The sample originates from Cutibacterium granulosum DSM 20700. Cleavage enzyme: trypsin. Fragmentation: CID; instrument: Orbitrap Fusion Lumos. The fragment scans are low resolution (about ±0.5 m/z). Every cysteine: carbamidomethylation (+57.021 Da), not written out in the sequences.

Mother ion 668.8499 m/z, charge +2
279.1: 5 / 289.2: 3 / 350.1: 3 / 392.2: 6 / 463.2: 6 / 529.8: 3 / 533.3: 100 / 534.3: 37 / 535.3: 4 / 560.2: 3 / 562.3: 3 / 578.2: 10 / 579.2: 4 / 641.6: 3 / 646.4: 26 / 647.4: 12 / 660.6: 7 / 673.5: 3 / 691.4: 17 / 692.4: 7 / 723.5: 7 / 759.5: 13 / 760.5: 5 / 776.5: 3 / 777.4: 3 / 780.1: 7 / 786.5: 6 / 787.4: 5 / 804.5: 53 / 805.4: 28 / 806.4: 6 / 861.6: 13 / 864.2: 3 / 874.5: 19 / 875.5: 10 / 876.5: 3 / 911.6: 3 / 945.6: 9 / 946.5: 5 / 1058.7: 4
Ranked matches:
#1 YDLADLLPFGGR, 0.99
Formula: C62H93N15O18 | Precursor error: +2.2 ppm | Explained intensity: 85% | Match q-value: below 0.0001 | Stretches of unproven order: Y1-D2, P8-F9, G10-R12
Peak assignments:
279.1 b2
289.2 y3
392.2 b3
463.2 b4
529.8 y10^2
533.3 y5
534.3 y5 isotope
560.2 b5-18
578.2 b5
579.2 b5 isotope
646.4 y6
647.4 y6 isotope
673.5 b6-18
691.4 b6
692.4 b6 isotope
759.5 y7
760.5 y7 isotope
776.5 a7
786.5 b7-18
804.5 b7
805.4 b7 isotope
874.5 y8
875.5 y8 isotope
945.6 y9
946.5 y9 isotope
1058.7 y10